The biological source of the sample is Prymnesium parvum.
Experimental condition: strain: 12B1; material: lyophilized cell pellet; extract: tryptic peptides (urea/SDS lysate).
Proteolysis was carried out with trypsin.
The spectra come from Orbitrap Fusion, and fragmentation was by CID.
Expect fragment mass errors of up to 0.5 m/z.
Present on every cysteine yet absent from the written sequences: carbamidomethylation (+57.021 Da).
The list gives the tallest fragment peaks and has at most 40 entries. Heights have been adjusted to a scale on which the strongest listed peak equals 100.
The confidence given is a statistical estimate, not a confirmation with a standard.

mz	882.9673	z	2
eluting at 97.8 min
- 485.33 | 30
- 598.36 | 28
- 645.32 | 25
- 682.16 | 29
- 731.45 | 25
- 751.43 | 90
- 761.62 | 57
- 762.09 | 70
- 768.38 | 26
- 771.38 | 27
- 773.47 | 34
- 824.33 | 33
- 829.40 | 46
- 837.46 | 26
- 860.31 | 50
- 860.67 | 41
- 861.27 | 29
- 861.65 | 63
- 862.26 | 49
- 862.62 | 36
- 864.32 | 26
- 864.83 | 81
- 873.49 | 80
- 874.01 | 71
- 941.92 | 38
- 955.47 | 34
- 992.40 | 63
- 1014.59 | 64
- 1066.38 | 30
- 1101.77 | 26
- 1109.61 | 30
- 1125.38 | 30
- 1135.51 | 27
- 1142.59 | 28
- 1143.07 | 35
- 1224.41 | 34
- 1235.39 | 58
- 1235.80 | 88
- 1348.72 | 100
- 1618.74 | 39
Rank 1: FGVILDQLQSSTSLEK
Certainty: very high
Modifications: none
Calculated monoisotopic mass: 1763.9305 Da
Precursor error: -5.9 ppm
Backbone bonds with an ion: 8 of 15
Source protein: Leucine-rich repeat-containing N-terminal plant-type domain-containing protein (AB1Y20_019154, A0AB34JQJ8)
Residues: 291-306
Species: Prymnesium parvum
Residues the ladder does not order: F1-V3, L8-Q9, S11-E15
What each peak is:
- 751.43: y7
- 992.40: y9
- 1235.80: y11
- 1348.72: y12
- 731.45: y13++
- 645.32: b6
- 773.47: b7
- 1014.59: b9
- 1101.77: b10
- 1618.74: b15
- 874.01: precursor-H2O++